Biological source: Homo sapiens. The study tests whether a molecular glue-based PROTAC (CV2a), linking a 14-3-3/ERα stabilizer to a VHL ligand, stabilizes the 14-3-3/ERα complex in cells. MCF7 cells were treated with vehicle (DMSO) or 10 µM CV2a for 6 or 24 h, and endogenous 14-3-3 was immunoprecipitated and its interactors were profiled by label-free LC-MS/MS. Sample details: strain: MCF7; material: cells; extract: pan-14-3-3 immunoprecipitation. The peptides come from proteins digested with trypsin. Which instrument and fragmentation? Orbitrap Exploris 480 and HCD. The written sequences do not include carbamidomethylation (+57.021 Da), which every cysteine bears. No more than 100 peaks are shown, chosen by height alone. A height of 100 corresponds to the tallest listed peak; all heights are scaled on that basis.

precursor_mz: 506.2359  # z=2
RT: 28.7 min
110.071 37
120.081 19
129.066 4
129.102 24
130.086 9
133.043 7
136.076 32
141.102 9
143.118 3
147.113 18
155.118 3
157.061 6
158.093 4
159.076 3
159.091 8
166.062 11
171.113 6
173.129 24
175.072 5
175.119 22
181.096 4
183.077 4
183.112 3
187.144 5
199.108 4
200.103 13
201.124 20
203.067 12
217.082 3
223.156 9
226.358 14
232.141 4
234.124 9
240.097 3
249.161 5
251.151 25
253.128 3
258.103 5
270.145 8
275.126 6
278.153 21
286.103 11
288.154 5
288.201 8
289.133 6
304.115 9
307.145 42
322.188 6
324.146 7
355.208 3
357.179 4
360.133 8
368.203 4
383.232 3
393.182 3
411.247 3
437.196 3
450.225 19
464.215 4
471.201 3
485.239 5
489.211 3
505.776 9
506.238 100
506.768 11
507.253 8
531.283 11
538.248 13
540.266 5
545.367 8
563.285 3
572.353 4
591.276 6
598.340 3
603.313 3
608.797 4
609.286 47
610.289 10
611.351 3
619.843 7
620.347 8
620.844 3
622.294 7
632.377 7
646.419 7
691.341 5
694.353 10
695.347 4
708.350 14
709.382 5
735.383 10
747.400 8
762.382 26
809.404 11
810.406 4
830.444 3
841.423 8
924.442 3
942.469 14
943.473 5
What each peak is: 175.12 -> y1, 437.20 -> y3, 538.25 -> y4, 609.29 -> y5, 708.35 -> y6, 809.40 -> y7, 203.07 -> b2, 304.12 -> b3, 158.09 -> y1-NH3, 289.13 -> y2-NH3, 591.28 -> y5-H2O, 286.10 -> b3-H2O, 175.07 -> a2, 506.24 -> parent^2+, 610.29 -> y5 iso1, 810.41 -> y7 iso1
What it could be:
1) SDTVATMMR (99%)
Elemental formula: C39H70N12O15S2
Share of listed intensity explained: 27%
Bond coverage: 6 of 8
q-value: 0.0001
Protein: SH3 and multiple ankyrin repeat domains protein 2 (SHANK2, Q9UPX8)
Neutral mass: 1010.457 Da
Residues the ladder does not order: S1-D2